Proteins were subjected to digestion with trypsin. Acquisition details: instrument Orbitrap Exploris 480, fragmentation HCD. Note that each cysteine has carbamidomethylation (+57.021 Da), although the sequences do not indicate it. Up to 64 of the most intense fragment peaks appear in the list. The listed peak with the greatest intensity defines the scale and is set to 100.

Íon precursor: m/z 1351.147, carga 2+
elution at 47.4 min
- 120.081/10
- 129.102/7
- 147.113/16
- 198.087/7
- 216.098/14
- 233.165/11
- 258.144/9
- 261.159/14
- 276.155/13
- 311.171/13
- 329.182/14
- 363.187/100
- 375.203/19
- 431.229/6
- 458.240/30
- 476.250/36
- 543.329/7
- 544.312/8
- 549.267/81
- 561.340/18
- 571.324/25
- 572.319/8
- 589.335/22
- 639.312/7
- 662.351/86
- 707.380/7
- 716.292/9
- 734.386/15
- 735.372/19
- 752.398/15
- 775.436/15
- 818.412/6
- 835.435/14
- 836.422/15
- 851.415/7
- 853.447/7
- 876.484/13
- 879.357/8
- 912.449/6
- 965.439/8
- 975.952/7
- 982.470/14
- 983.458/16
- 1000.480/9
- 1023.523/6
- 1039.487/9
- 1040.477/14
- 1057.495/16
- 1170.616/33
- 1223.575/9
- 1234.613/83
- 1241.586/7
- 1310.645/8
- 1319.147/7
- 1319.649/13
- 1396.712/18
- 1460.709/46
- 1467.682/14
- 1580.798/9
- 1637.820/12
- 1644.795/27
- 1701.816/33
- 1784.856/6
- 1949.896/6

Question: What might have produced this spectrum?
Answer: FLNTLYTM(ox)GPSPEPNM(ox)TILWSEK, 0.99

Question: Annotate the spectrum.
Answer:
mz,ion
120.081,F immonium
129.102,y1-H2O
147.113,y1
198.087,int NT-H2O
216.098,int NT
233.165,a2
258.144,y2-H2O
261.159,b2
276.155,y2
311.171,int LNT-H2O
329.182,int LNT
363.187,y3
375.203,b3
458.240,b4-H2O
476.250,b4
549.267,y4
561.340,a5
571.324,b5-H2O
589.335,b5
662.351,y5
734.386,b6-H2O
735.372,b6-NH3
752.398,b6
775.436,y6
835.435,b7-H2O
836.422,b7-NH3
851.415,y15 2+
853.447,b7
876.484,y7
982.470,b8-H2O
983.458,b8-NH3
1000.480,b8
1023.523,y8
1039.487,b9-H2O
1040.477,b9-NH3
1057.495,b9
1170.616,y10-CH4SO
1223.575,b11-H2O
1234.613,y10
1241.586,b11
1319.147,precursor-CH4SO 2+
1319.649,precursor-CH4SO 2+ 13C
1396.712,y12-CH4SO
1460.709,y12
1467.682,b13
1580.798,y14-CH4SO
1637.820,y15-CH4SO
1644.795,y14
1701.816,y15
1784.856,y16-CH4SO
1949.896,y17

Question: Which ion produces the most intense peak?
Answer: The ion y3 accounts for m/z 363.187: the last 3 residues (SEK), charge 1+.

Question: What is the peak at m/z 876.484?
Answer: At m/z 876.484 the ion is y7, which denotes the last 7 residues (TILWSEK), charge 1+.

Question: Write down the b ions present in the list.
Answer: b2, b3, b4, b5, b6, b7, b8, b9, b11 and b13.

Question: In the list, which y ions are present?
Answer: y1, y2, y3, y4, y5, y6, y7, y8, y10, y12, y14, y15 and y17.